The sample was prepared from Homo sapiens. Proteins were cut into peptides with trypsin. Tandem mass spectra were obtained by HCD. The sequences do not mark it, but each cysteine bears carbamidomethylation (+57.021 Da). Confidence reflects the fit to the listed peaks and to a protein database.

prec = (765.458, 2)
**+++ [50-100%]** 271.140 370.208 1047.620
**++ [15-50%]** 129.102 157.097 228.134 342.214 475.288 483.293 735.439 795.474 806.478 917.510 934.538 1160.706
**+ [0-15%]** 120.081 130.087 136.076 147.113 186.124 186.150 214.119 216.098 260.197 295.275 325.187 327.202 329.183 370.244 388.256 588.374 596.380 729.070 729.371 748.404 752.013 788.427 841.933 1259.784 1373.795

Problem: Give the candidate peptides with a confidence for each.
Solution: {"(+43.01)-INVLLQAFISQLK": 0.99}

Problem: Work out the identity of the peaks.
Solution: [(120.081, "imm F"), (129.102, "a1"), (130.087, "y1-NH3"), (147.113, "y1"), (157.097, "b1"), (186.124, "int. NV-CO"), (214.119, "int. NV"), (216.098, "int. SQ"), (260.197, "y2"), (271.140, "b2"), (327.202, "int. NVL"), (329.183, "int. ISQ"), (342.214, "a3"), (370.208, "b3"), (370.244, "y3-H2O"), (388.256, "y3"), (475.288, "y4"), (483.293, "b4"), (588.374, "y5"), (596.380, "b5"), (735.439, "y6"), (795.474, "b7"), (806.478, "y7"), (917.510, "y8-NH3"), (934.538, "y8"), (1047.620, "y9"), (1160.706, "y10"), (1259.784, "y11")]

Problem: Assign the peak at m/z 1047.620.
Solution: m/z 1047.620, ion y9, the last 9 residues (LQAFISQLK), charge 1+.

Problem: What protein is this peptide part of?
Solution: U5 small nuclear ribonucleoprotein 200 kDa helicase (SNRNP200, O75643), residues 1059 to 1071.

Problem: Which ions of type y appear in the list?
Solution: y1, y2, y3, y4, y5, y6, y7, y8, y9, y10 and y11.

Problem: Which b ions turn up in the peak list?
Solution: b1, b2, b3, b4, b5 and b7.